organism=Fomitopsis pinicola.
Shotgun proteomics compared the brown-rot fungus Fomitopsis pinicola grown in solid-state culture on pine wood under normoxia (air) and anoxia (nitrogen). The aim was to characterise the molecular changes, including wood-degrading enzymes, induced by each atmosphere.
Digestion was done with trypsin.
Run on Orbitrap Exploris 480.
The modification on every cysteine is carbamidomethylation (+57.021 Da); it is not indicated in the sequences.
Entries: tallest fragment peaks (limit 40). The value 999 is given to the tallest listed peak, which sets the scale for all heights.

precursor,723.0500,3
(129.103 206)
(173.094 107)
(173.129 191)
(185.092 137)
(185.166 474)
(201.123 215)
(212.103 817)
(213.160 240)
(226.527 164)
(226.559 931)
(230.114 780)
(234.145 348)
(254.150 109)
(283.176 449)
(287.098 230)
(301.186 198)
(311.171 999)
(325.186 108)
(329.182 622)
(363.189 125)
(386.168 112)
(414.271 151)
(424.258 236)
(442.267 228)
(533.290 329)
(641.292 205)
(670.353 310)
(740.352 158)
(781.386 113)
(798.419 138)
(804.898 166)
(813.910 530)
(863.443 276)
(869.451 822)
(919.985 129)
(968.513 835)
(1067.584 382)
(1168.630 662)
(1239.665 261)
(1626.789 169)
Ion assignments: y2 +SK (234.145), y3 +E (363.189), y5 +GL (533.290), y6 +H (670.353), y7 +Q (798.419), y8 +A (869.451), y9 +V (968.513), y10 +V (1067.584), y11 +T (1168.630), y12 +A (1239.665), y17^2 (813.910), y18^2 +V (863.443), y19^2 +I (919.985), b3 +GAT (230.114), b4 +V (329.182), b5 +I (442.267), y1-18 (129.103), y3-18^2 (173.094), y7-17 (781.386), y17-18^2 (804.898), b3-18 (212.103), b4-18 (311.171), b5-18 (424.258), a4 (301.186), a5 (414.271), TV-28 internal (173.129), VI-28 internal (185.166), TV internal (201.123), VI internal (213.160), GGGD internal (287.098)
Peptide matches:
- GATVIVGGGDTATVVAQHGLESK (confidence 0.99)
Modifications: none
Molecular formula: C92H155N27O33
Explained intensity: 81%
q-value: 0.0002